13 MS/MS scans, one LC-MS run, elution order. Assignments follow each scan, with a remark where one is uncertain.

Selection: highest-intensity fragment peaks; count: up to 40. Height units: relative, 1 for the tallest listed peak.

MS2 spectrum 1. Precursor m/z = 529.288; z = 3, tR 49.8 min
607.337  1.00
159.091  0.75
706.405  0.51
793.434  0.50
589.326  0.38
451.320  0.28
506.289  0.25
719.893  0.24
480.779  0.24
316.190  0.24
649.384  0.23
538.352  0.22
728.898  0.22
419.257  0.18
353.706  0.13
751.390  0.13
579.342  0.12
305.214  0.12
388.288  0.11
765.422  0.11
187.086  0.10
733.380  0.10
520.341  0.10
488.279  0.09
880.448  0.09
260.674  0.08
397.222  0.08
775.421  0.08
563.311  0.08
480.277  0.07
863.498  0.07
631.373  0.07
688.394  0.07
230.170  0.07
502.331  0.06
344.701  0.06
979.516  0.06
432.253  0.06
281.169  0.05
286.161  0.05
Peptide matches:
* [TMTpro]-NSTWSGE[Dehydrated]SK[TMTpro] (55%)
* [TMTpro]-NSTWSGES[Dehydrated]K[TMTpro] (35%)
The peaks do not settle the modification site.
Fragment matches for the first candidate: 607.337 b3 | 159.091 imm. W | 706.405 y4 | 793.434 y5 | 589.326 b3-H2O | 451.320 y1 | 506.289 b2 | 316.190 y3-H2O^2 | 649.384 y3 | 538.352 y2 | 419.257 b1 | 353.706 y4^2 | 579.342 a3 | 305.214 tag ion | 520.341 y2-H2O | 488.279 b2-H2O | 880.448 b5 | 260.674 y2-H2O^2 | 397.222 y5^2 | 631.373 y3-H2O | 688.394 y4-H2O | 344.701 y4-H2O^2 | 979.516 y6

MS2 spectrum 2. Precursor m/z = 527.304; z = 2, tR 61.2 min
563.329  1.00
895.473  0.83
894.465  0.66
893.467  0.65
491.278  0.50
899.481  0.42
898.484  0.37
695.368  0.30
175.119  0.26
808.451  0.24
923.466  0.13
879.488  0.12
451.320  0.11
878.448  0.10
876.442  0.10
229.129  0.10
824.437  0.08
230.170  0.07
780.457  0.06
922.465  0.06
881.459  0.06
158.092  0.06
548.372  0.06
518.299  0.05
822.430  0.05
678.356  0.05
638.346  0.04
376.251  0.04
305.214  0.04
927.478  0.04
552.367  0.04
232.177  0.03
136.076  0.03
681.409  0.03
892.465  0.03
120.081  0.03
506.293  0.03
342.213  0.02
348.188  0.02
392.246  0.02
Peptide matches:
* [TMTpro]-ADFGLAR (99%)
Modified residues: a TMTpro tag on the N-terminus | Monoisotopic mass: 1052.5939 Da
Fragment matches: 563.329 y5 | 491.278 b2 | 695.368 b4 | 175.119 y1 | 808.451 b5 | 879.488 b6 | 229.129 y2-NH3 | 780.457 a5 | 158.092 y1-NH3 | 518.299 precursor-H2O^2 | 678.356 y6 | 638.346 b3 | 376.251 b1 | 305.214 tag ion | 120.081 imm. F | 342.213 y3-NH3

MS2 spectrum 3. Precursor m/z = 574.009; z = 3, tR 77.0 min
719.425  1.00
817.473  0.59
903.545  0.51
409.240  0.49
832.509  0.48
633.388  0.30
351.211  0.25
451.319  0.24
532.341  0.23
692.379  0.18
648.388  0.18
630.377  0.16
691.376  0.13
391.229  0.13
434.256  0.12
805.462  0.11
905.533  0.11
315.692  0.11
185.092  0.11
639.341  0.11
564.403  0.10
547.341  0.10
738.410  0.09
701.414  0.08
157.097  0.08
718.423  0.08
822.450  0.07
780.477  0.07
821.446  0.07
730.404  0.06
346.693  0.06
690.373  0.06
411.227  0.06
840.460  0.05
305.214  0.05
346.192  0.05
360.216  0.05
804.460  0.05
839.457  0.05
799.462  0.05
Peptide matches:
* [TMTpro]-NGYVTVSEIK[TMTpro] as its M+2 isotope (75%)
Fragment matches: 451.319 y1 | 639.341 b3 | 564.403 y2 | 738.410 b4 | 822.450 b5-H2O iso1 | 780.477 y4 | 821.446 b5-H2O | 840.460 b5 iso1 | 305.214 tag ion | 839.457 b5

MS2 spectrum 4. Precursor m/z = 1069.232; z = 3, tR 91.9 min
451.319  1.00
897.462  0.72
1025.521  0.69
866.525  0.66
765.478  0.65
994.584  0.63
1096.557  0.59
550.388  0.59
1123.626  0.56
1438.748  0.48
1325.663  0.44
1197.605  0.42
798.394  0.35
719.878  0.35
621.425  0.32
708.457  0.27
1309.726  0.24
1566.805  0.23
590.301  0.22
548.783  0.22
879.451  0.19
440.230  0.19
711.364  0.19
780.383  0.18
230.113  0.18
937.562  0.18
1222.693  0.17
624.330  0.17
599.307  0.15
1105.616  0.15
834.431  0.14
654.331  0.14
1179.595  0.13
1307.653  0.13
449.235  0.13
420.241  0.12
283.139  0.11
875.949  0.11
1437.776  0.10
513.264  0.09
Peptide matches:
* [TMTpro]-N[Deamidated]GFSSVQATQLQTTQSVEGATGSAVK[TMTpro] (99%)
Modified residues: a TMTpro tag on the N-terminus, deamidation on N1 and a TMTpro tag on K26 | Monoisotopic mass: 3204.6759 Da
Fragment matches: 451.319 y1 | 897.462 b6 | 1025.521 b7 | 866.525 y6 | 765.478 y5 | 994.584 y8 | 1096.557 b8 | 550.388 y2 | 1123.626 y9 | 1438.748 b11 | 1325.663 b10 | 1197.605 b9 | 798.394 b5 | 621.425 y3 | 708.457 y4 | 1309.726 y11 | 1566.805 b12 | 879.451 b6-H2O | 711.364 b4 | 780.383 b5-H2O | 230.113 int(TQ) | 937.562 y7 | 1222.693 y10 | 624.330 b3 | 1105.616 y9-H2O | 1179.595 b9-H2O | 1307.653 b10-H2O | 420.241 b1 | 1437.776 y12

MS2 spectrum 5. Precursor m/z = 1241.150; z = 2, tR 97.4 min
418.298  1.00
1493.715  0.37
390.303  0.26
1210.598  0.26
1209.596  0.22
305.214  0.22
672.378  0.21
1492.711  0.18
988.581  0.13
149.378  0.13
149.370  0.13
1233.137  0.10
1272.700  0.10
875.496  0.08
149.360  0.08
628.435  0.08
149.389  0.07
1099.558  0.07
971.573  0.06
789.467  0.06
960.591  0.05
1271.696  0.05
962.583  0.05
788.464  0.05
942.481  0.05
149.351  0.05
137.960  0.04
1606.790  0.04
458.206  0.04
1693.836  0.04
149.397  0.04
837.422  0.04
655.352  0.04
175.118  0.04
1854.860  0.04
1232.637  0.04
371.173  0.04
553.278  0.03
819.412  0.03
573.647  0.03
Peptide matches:
* [TMTpro]-LPLC[Carbamidomethyl]SLPGEPGNGPDQQLQR as its M+1 isotope (90%)
Modified residues: a TMTpro tag on the N-terminus and carbamidomethylation on C4 | Monoisotopic mass: 2479.2814 Da
Fragment matches: 418.298 b1 | 1493.715 y14 iso1 | 390.303 a1 | 1210.598 y11 iso1 | 1209.596 y11 | 305.214 tag ion | 672.378 y5 | 1492.711 y14 | 988.581 b6 | 1272.700 b9 iso1 | 875.496 b5 | 628.435 b3 | 789.467 b4 iso1 | 960.591 a6 | 1271.696 b9 | 788.464 b4 | 458.206 int(PLC[Carbamidomethyl]S) | 655.352 y5-NH3 | 175.118 y1 | 371.173 int(PLC[Carbamidomethyl])

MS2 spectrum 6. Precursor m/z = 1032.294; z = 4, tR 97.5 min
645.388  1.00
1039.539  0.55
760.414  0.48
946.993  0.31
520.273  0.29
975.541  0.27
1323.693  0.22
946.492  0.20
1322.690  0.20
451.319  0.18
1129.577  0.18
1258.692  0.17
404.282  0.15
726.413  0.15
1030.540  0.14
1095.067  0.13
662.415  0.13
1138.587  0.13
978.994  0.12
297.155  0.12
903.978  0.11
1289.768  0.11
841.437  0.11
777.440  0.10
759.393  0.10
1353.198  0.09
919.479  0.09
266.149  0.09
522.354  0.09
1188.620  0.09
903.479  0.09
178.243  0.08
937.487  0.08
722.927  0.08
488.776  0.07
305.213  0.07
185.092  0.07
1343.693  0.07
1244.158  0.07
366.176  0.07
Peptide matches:
* [TMTpro]-VSGPDPK[TMTpro]PGSNC[Carbamidomethyl]SPAQSVLSEVPSVPTN[Deamidated]GM[Oxidation]AK[TMTpro] as its M+2 isotope (90%)
Modified residues: a TMTpro tag on the N-terminus, a TMTpro tag on K7, carbamidomethylation on C12, deamidation on N28, oxidation on M30 and a TMTpro tag on K32 | Monoisotopic mass: 4123.1387 Da
Fragment matches: 645.388 b4 | 1039.539 y7 | 760.414 b5 | 946.993 b13^2 iso1 | 520.273 y7^2 | 975.541 y7-CH4SO | 1323.693 y10 iso1 | 946.492 b13^2 | 1322.690 y10 | 451.319 y1 | 1129.577 b17-NH3^2 | 1258.692 y10-CH4SO | 404.282 b1 | 726.413 y4 | 1030.540 b15^2 | 662.415 y4-CH4SO | 297.155 int(PAQ) | 1289.768 b7 | 841.437 y5 | 777.440 y5-CH4SO | 522.354 y2 | 937.487 b13-H2O^2 | 305.213 tag ion | 185.092 int(SP) | 1343.693 b21-NH3^2 | 1244.158 b19^2

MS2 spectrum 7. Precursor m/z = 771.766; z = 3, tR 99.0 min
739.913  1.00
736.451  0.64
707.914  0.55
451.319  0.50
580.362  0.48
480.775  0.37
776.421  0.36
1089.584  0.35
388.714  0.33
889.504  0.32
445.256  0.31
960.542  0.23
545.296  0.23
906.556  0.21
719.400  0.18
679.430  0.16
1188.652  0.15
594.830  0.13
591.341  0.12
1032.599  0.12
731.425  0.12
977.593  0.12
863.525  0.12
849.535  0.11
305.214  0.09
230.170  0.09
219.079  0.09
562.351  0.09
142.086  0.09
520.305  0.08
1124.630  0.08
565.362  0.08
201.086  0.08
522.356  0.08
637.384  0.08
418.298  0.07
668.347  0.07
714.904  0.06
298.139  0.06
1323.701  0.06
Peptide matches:
* [TMTpro]-SGAAQGLAEVM[Oxidation]AGLGVEK[TMTpro] as its M+1 isotope (99%)
Modified residues: a TMTpro tag on the N-terminus, oxidation on M11 and a TMTpro tag on K18 | Monoisotopic mass: 2311.2703 Da
Fragment matches: 736.451 y4 | 451.319 y1 | 580.362 y2 | 776.421 b6 | 1089.584 b9 | 889.504 b7 | 960.542 b8 | 906.556 y6 | 719.400 b5 | 679.430 y3 | 1188.652 b10 | 591.341 b4 | 977.593 y7 | 849.535 y5 | 305.214 tag ion | 219.079 int(M[Oxidation]A) | 562.351 y2-H2O | 520.305 b3 | 1124.630 y8 | 201.086 int(AE)

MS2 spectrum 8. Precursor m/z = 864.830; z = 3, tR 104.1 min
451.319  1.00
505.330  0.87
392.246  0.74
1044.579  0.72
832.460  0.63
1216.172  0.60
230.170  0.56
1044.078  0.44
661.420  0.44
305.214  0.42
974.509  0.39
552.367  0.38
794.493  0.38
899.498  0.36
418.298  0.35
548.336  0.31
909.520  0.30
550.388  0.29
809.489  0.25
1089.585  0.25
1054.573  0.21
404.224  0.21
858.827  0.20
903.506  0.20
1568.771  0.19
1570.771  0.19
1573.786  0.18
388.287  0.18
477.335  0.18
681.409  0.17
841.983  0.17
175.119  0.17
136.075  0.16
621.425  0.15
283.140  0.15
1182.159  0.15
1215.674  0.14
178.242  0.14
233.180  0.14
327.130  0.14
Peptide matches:
* [TMTpro]-SLPGAEDYIK[TMTpro]DLETK[TMTpro] as its M+1 isotope (99%)
Modified residues: a TMTpro tag on the N-terminus, a TMTpro tag on K10 and a TMTpro tag on K15 | Monoisotopic mass: 2590.4676 Da
Fragment matches: 451.319 y1 | 505.330 b2 | 392.246 b1 | 1044.579 y13^2 iso1 | 1044.078 y13^2 | 661.420 int(IK[TMTpro]D) | 305.214 tag ion | 974.509 b7 | 552.367 y2 | 794.493 y4 | 899.498 b11^2 | 548.336 int(K[TMTpro]D) | 909.520 y5 | 809.489 y8^2 | 858.827 precursor-NH3^3 | 477.335 a2 | 681.409 y3 | 841.983 b10^2 | 136.075 imm. Y

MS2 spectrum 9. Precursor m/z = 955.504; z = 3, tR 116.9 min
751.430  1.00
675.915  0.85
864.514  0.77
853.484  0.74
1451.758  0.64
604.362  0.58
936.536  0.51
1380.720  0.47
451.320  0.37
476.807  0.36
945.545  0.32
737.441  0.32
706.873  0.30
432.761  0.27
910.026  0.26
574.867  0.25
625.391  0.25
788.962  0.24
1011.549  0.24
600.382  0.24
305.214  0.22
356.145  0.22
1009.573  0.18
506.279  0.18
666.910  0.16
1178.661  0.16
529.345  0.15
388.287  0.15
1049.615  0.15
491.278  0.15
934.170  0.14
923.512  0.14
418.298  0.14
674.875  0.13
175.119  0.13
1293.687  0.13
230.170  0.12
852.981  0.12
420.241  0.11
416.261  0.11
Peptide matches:
* [TMTpro]-DAIFIM[Oxidation]TSNVASDEIAQHALQLR as its M+1 isotope (99%)
Modified residues: a TMTpro tag on the N-terminus and oxidation on M6 | Monoisotopic mass: 2862.4870 Da
Fragment matches: 751.430 b4 | 864.514 b5 | 1451.758 y13 | 604.362 b3 | 936.536 y8 | 1380.720 y12 | 737.441 y6 | 1011.549 b6 | 600.382 y5 | 305.214 tag ion | 1178.661 y10 | 529.345 y4 | 1049.615 y9 | 491.278 b2 | 175.119 y1 | 1293.687 y11 | 420.241 b1 | 416.261 y3

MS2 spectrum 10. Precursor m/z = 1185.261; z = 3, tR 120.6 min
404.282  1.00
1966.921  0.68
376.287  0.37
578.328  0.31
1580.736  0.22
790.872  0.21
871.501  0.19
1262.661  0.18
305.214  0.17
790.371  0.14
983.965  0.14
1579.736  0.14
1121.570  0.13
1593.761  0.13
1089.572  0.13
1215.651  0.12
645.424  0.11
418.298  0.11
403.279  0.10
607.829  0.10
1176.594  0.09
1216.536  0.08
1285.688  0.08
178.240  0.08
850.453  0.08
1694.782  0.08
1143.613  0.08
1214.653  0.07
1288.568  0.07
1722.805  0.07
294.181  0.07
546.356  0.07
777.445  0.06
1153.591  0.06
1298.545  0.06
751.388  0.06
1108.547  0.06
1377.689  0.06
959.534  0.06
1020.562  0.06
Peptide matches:
* [TMTpro]-LC[Carbamidomethyl]PPVSGQAAM[Oxidation]DIVVNPPVAGEESFEQFSR as its M+2 isotope (55%)
* [TMTpro]-LC[Carbamidomethyl]PPVSGQAAM[Oxidation]DIVVN[Deamidated]PPVAGEESFEQFSR as its M+1 isotope (5%)
Deamidation and a 13C precursor both add about 1 Da.
Fragment matches for the first candidate: 578.328 b2 | 1580.736 y14 iso1 | 790.872 y14^2 iso1 | 871.501 b5 | 305.214 tag ion | 790.371 y14^2 | 1579.736 y14 | 1215.651 b9 iso1 | 418.298 b1 | 1285.688 b10 | 1143.613 b8 | 1214.653 b9

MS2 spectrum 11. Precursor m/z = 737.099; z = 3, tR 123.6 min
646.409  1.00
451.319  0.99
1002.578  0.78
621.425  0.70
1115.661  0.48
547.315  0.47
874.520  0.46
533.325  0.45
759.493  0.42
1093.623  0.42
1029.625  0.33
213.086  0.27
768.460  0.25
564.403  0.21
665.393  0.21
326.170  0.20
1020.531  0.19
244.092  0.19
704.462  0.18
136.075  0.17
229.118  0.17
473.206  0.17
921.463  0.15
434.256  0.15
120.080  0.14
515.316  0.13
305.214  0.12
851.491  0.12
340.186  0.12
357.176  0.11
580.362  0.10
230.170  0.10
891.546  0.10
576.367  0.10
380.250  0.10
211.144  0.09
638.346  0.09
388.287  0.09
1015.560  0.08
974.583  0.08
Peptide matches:
* [TMTpro]-EVIIDQLPDLM[Oxidation]GLK[TMTpro] as its M+1 isotope (99%)
Modified residues: a TMTpro tag on the N-terminus, oxidation on M11 and a TMTpro tag on K14 | Monoisotopic mass: 2207.2732 Da
Fragment matches: 646.409 b3 | 451.319 y1 | 1002.578 b6 | 621.425 y3 | 1115.661 b7 | 547.315 y7^2 | 874.520 b5 | 533.325 b2 | 759.493 b4 | 1093.623 y7 | 1029.625 y7-CH4SO | 213.086 int(PD) | 768.460 y4 | 564.403 y2 | 326.170 int(LPD) | 244.092 int(DQ) | 704.462 y4-CH4SO | 229.118 int(ID) | 473.206 int(PDLM[Oxidation]) | 434.256 b1 | 515.316 b2-H2O | 305.214 tag ion | 357.176 int(IDQ) | 211.144 int(LP) | 974.583 a6

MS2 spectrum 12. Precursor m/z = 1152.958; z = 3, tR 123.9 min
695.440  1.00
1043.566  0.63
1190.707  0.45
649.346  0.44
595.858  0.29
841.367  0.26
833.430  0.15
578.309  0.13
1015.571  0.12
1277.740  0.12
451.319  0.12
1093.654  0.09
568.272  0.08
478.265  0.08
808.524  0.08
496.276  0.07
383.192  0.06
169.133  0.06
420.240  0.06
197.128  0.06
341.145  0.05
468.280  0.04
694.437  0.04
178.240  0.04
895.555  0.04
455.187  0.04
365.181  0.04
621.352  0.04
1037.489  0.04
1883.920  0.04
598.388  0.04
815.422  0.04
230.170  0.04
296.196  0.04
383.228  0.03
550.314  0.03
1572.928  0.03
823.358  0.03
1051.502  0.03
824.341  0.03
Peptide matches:
* [TMTpro]-DSAAPSPIPGADNLSADPVVSPPTSIPFK[TMTpro] as its M+1 isotope (99%)
Modified residues: a TMTpro tag on the N-terminus and a TMTpro tag on K29 | Monoisotopic mass: 3454.8481 Da
Fragment matches: 695.440 y3 | 1043.566 b8 | 1190.707 y8 | 649.346 b4 | 595.858 y8^2 | 833.430 b6 | 578.309 b3 | 1015.571 a8 | 1277.740 y9 | 451.319 y1 | 1093.654 y7 | 568.272 int(PGADNL) | 808.524 y4 | 496.276 int(PPTSI) | 383.192 int(ADPV) | 169.133 int(PV-CO) | 420.240 b1 | 197.128 int(PV) | 341.145 int(PGAD) | 895.555 y5 | 455.187 int(PGADN) | 621.352 a4 | 1883.920 b17 | 598.388 y2 | 815.422 b6-H2O | 296.196 int(PVV) | 383.228 int(PVVS) | 550.314 a3 | 1572.928 y12

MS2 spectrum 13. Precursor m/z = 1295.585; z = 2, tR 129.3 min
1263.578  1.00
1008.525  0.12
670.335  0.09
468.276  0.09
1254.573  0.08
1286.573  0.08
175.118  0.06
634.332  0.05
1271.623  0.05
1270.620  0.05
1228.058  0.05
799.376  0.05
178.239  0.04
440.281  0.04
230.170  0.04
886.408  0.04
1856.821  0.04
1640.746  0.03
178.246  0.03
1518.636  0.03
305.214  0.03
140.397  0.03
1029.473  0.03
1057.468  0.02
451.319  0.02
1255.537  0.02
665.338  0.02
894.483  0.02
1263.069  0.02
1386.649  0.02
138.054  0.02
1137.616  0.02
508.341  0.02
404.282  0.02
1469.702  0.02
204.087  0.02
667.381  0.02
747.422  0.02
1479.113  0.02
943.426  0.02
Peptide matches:
* [TMTpro]-YSDESGNM[Oxidation]DFDNFISC[Carbamidomethyl]LVR as its M+1 isotope (99%)
Modified residues: a TMTpro tag on the N-terminus, oxidation on M8 and carbamidomethylation on C16 | Monoisotopic mass: 2588.1484 Da
Fragment matches: 1263.578 precursor-CH4SO^2 iso1 | 1008.525 y8 | 670.335 b3 | 468.276 b1 | 1286.573 precursor-NH3^2 | 175.118 y1 | 634.332 y5 | 1271.623 y10 iso1 | 1270.620 y10 | 799.376 b4 | 440.281 a1 | 886.408 b5 | 305.214 tag ion | 1029.473 a7 | 1057.468 b7 | 1255.537 b9-CH4SO | 894.483 y7 | 1263.069 precursor-CH4SO^2 | 747.422 y6 | 943.426 b6

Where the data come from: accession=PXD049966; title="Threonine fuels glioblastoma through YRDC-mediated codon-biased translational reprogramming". Sample species: Homo sapiens. The study asks how threonine and the tRNA t6A-modifying enzyme YRDC support elevated translation in glioblastoma stem cells. Proteomes of patient-derived glioblastoma stem cells grown in control or threonine-altered medium were compared using multiplexed TMTpro labelling. Cell pellets lysed in NP-40 buffer with protease and phosphatase inhibitors; 50 µg protein trypsin-digested, TMTpro labelled, fractionated, and analysed on an Orbitrap Fusion Lumos with MS2 acquisition. The sample: strain: GSC456; material: glioblastoma stem cells; health: glioblastoma; fraction: 04. Digestion enzyme: trypsin. Instrument = Orbitrap Fusion Lumos; fragmentation = HCD.